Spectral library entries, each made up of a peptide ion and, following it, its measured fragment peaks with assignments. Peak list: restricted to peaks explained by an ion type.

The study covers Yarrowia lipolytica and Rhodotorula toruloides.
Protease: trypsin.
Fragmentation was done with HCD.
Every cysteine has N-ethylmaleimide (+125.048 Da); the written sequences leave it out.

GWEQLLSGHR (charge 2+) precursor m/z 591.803
110.070  23 <immonium H>
159.091  15 <immonium W>
175.118  30 <y1>
216.112  42 <a2>
244.106  71 <b2>
369.199  20 <y3>
373.151  15 <b3>
456.231  66 <y4>
461.247  25 <y8-18(2+)>
470.253  28 <y8(2+)>
501.211  13 <b4>
569.313  100 <y5>
582.803  22 <precursor-18(2+)>
614.293  20 <b5>
682.395  60 <y6>
793.426  13 <y7-17>
810.457  72 <y7>
921.486  14 <y8-18>
939.498  72 <y8>
Conf.: secure

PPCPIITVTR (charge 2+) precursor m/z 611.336
158.092  1 <y1-17>
167.118  3 <a2>
175.119  7 <y1>
183.149  5 <int(PI-28)>
195.112  6 <b2>
211.144  3 <int(PI)>
215.138  2 <int(IT)>
259.141  3 <y2-17>
298.122  26 <int(PC-28)>
326.117  26 <int(PC)>
395.174  5 <a3>
400.256  13 <y7(2+)>
405.158  3 <b3-18>
423.170  15 <b3>
439.203  5 <int(CPI)>
476.284  10 <y4>
505.282  3 <y8-18(2+)>
514.285  14 <y8(2+)>
562.812  31 <y9(2+)>
589.364  14 <y5>
633.298  3 <b5>
702.447  7 <y6>
782.487  2 <y7-17>
799.503  100 <y7>
829.428  2 <b7-18>
946.505  4 <b8>
1027.559  34 <y8>
1047.538  3 <b9>
1124.610  42 <y9>
Conf.: secure

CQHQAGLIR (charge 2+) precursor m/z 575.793
110.071  23 <immonium H>
175.119  20 <y1>
201.069  14 <a1>
266.124  9 <int(QH)>
271.174  3 <y2-17>
288.202  6 <y2>
340.095  7 <b2-17>
357.123  16 <b2>
397.736  100 <y7(2+)>
453.255  6 <y8-17(2+)>
458.308  18 <y4>
476.173  7 <b3-18>
494.182  29 <b3>
529.346  46 <y5>
566.789  9 <precursor-18(2+)>
567.281  35 <precursor-17(2+)>
622.244  11 <b4>
640.380  7 <y6-17>
657.406  74 <y6>
693.278  7 <b5>
794.465  83 <y7>
863.385  6 <b7>
905.502  3 <y8-17>
Conf.: secure